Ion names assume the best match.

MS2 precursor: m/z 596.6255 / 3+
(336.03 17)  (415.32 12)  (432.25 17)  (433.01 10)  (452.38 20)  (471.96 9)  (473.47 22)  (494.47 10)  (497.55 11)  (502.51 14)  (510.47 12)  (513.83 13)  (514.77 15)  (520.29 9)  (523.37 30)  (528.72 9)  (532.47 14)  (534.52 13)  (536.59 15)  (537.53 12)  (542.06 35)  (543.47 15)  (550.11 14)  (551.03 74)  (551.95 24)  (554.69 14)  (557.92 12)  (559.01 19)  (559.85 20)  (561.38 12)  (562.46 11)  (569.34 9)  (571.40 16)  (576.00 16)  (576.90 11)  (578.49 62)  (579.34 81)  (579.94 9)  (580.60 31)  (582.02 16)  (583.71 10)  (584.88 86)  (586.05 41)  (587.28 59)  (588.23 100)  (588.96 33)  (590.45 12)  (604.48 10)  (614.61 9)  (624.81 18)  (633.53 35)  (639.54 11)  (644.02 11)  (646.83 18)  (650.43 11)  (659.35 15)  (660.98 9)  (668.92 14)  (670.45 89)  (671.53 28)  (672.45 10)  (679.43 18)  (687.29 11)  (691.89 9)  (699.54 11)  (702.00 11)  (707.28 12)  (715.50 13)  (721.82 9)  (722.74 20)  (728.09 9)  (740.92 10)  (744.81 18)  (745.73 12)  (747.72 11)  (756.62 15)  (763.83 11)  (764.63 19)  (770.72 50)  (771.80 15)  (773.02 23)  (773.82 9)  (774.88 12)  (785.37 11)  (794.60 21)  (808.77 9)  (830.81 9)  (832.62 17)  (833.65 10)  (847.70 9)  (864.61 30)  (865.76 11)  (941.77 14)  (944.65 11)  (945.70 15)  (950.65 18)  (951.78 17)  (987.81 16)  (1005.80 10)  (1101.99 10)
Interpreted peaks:
452.38  y3
523.37  y4
670.45  y5
571.40  y10(2+)
722.74  y13(2+)
773.02  y14(2+)
432.25  b5
559.85  b12(2+)
633.53  b13(2+)
668.92  b14(2+)
551.03  b12-18(2+)
671.53  y5+i
Leading candidate: GGETSTNSIASIFAW(+3.99)SR
Conf.: 0.35
Measured neutral mass: 1786.855 Da

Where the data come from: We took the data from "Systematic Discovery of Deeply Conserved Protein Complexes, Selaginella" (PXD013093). Sample organism: Selaginella moellendorffii. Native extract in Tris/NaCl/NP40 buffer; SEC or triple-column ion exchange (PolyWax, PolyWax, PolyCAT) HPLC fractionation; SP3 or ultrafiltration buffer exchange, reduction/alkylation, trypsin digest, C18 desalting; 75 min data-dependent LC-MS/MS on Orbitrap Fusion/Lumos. The sample: run type: fraction series; material: green tissue; extract: native protein extract, size exclusion chromatography; fraction: SEC fraction 12. Cleavage enzyme: trypsin. The data come from Orbitrap Fusion Lumos. Fragments were measured at unit resolution, so match them within 0.5 m/z.